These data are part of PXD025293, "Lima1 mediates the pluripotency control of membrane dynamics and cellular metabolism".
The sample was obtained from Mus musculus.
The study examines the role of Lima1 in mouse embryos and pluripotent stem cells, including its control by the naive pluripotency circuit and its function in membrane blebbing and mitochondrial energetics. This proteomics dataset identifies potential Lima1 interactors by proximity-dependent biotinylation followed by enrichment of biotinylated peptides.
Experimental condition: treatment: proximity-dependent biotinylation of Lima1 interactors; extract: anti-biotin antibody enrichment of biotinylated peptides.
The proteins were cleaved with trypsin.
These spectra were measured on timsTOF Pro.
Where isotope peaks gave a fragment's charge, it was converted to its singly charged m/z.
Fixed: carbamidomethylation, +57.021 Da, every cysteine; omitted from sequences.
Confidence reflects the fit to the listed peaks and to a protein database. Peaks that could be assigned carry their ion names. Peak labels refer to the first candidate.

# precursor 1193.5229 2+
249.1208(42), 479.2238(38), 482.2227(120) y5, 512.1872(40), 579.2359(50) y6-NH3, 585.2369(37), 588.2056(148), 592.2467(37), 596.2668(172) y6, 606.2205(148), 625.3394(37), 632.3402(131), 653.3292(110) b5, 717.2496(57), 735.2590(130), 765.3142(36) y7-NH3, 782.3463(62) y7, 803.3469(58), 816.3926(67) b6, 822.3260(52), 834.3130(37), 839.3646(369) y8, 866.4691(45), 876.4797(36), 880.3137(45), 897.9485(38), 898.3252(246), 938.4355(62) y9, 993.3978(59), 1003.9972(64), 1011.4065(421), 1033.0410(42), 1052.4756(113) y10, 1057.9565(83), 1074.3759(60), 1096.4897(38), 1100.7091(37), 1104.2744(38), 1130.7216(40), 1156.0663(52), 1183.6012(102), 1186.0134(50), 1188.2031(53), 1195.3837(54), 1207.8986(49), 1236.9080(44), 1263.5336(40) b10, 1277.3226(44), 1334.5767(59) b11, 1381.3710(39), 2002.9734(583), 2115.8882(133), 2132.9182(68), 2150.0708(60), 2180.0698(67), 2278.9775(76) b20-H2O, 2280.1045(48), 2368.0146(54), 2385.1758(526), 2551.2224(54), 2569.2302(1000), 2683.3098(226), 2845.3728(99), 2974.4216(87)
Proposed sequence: VYINYYDM[Oxidation]NAANVGWNGSTFA
Posterior probability: 0.90
Modified residues: oxidation on M8; Error: -2.5 ppm; Source protein: Macrophage migration inhibitory factor (Mif, P34884); Protein's organism: Mus musculus; Residues the ladder does not order: V1-Y5, D7-A10, G17-A21